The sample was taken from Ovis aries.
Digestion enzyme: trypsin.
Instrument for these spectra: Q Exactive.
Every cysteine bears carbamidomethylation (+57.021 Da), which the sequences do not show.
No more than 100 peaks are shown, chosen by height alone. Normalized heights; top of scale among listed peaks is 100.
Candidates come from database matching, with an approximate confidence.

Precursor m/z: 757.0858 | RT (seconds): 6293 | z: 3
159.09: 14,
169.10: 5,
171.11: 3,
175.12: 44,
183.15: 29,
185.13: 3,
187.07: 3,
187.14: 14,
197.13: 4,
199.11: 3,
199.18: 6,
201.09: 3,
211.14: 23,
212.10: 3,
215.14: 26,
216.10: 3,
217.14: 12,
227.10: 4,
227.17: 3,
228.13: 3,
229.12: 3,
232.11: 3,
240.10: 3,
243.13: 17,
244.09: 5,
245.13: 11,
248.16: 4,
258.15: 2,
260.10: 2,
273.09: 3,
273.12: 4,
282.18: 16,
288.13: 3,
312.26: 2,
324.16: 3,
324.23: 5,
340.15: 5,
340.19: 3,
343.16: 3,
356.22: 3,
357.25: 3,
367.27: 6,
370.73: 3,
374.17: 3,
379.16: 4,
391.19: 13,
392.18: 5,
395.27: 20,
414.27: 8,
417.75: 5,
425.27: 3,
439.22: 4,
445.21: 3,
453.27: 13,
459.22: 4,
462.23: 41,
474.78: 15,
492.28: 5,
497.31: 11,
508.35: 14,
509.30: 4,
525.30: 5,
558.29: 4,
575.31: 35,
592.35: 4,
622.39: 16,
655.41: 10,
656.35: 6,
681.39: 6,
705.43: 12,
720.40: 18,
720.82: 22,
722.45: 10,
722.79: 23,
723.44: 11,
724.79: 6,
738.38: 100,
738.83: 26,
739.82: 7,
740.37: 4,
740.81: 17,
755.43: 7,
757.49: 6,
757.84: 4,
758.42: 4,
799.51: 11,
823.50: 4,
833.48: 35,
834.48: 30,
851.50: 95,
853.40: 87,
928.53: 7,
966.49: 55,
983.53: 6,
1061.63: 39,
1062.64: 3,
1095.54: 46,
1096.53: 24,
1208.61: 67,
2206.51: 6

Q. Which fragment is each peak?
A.
PA internal	169.10
y1	175.12
a2	183.15
AL internal	185.13
LL-CO internal	199.18
b2	211.14
LE-CO internal	215.14
NT internal	216.10
LL internal	227.17
LN internal	228.13
LD internal	229.12
LE internal	243.13
y2-NH3	273.12
b3	282.18
PLL internal	324.23
LLE internal	356.22
a4	367.27
y3-NH3	374.17
y3	391.19
LDY internal	392.18
b4	395.27
y4-NH3	445.21
PLLE internal	453.27
y4	462.23
b5	508.35
y5-NH3	558.29
y5	575.31
b6	622.39
PLLELD internal	681.39
b7-H2O	705.43
b7	723.44
y6	738.38
a8	823.50
b8-H2O	833.48
b8-NH3	834.48
b8	851.50
y7	853.40
y8	966.49
b10	1061.63
b10 13C	1062.64
y9	1095.54
y10	1208.61

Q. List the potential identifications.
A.
1. IPALLNTQPLLELDYIATDR (0.99)

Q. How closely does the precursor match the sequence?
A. A theoretical m/z of 757.0861 puts the error at -0.4 ppm.